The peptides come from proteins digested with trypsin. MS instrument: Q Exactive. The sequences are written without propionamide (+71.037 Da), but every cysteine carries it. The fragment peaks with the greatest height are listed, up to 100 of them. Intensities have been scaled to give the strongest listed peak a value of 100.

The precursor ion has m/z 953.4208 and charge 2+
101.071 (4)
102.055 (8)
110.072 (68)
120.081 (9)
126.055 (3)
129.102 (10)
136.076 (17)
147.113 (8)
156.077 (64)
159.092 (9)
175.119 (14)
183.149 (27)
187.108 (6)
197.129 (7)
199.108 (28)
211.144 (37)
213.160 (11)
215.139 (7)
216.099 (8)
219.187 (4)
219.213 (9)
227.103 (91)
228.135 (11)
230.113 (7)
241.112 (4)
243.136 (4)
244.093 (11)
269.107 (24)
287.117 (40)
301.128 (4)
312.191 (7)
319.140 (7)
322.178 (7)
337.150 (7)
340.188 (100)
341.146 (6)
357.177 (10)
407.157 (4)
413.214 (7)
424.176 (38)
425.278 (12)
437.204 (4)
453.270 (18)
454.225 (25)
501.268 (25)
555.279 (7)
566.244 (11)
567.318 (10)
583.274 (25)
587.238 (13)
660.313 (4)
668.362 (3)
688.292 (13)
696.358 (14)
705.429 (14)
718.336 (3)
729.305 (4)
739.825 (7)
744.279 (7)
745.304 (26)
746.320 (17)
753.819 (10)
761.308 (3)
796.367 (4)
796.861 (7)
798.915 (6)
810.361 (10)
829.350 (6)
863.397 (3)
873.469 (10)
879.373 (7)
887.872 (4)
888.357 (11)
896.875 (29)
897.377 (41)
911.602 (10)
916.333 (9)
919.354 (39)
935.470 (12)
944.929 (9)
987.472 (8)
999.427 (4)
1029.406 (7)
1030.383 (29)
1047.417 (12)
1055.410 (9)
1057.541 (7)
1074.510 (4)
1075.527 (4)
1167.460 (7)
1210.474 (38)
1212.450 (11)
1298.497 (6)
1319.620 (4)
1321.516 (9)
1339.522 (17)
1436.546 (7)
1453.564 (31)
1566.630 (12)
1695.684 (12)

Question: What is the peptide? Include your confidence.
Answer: IPELNEYQCGTYHMH
Estimated confidence: 0.99

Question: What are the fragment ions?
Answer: 156.077: y(1)+, 287.117: y(2)+, 424.176: y(3)+, 587.238: y(4)+, 688.292: y(5)+, 745.304: y(6)+, 919.354: y(7)+, 1047.417: y(8)+, 1210.474: y(9)+, 1339.522: y(10)+, 1453.564: y(11)+, 1566.630: y(12)+, 1695.684: y(13)+, 896.875: y(14)++, 211.144: b(2)+, 340.188: b(3)+, 453.270: b(4)+, 567.318: b(5)+, 696.358: b(6)+, 987.472: b(8)+, 810.361: b(13)++, 269.107: y(2)-H2O+, 1029.406: y(8)-H2O+, 1030.383: y(8)-NH3+, 1321.516: y(10)-H2O+, 1436.546: y(11)-NH3+, 887.872: y(14)-H2O++, 888.357: y(14)-NH3++, 322.178: b(3)-H2O+, 183.149: a(2)+, 312.191: a(3)+, 425.278: a(4)+, 668.362: a(6)+, 199.108: PE-CO internal, 215.139: EL-CO internal, 216.099: NE-CO internal, 227.103: PE internal, 228.135: LN internal, 243.136: EL internal, 244.093: NE internal, 301.128: YH internal, 357.177: ELN internal, 407.157: NEY internal, 583.274: PELNE internal, 101.071: immonium Q, 102.055: immonium E, 110.072: immonium H, 136.076: immonium Y, 897.377: y(14)++ 13C

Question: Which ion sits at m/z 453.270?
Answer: The peak at m/z 453.270 is the ion b(4)+, which here means the first 4 residues (IPEL), charge 1+.

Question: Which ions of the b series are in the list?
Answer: b2, b3, b4, b5, b6, b8 and b13.

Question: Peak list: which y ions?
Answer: y1, y2, y3, y4, y5, y6, y7, y8, y9, y10, y11, y12, y13 and y14.

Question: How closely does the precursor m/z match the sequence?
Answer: The theoretical m/z is 953.4166, which gives an error of +4.5 ppm.